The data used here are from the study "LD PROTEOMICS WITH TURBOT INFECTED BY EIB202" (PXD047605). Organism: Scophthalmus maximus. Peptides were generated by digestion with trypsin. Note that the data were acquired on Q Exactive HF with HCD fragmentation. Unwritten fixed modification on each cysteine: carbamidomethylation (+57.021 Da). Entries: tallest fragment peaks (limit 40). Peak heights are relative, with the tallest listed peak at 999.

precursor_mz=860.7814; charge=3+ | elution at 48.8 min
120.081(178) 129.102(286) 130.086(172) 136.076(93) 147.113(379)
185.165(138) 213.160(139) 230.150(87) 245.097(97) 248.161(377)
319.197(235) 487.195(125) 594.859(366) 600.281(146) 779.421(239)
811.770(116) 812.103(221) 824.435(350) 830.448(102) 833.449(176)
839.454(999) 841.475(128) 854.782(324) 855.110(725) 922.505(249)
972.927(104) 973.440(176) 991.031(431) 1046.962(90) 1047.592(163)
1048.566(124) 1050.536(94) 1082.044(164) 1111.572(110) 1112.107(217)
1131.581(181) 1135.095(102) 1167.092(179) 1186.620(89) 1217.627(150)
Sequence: M[Oxidation]PNQLHYTYLDTFGRPVLVATK
Confidence: strong, 90%
Competing matches: n/a
PTMs: oxidation on M1; Calculated mass: 2579.3206 Da; Error: +0.7 ppm; Share of listed intensity explained: 79%; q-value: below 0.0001; Measured neutral mass: 2579.322 Da
Identified fragments: 839.454 [p-CH4SO^3] | 855.110 [p-NH3^3] | 991.031 [y17^2] | 147.113 [y1] | 248.161 [y2] | 594.859 [y11^2] | 854.782 [p-H2O^3] | 129.102 [y1-H2O] | 922.505 [y16^2] | 779.421 [y20^3] | 319.197 [y3] | 812.103 [y21^3 M+1] | 1131.581 [b19^2] | 1167.092 [b20^2] | 120.081 [immonium F] | 130.086 [y1-NH3] | 1082.044 [b18^2] | 1047.592 [y18^2] | 1217.627 [b21^2] | 600.281 [b5] | 213.160 [int(VL)] | 185.165 [int(VL-CO)] | 487.195 [b4] | 811.770 [y21^3] | 245.097 [b2] | 136.076 [immonium Y] | 230.150 [y2-H2O]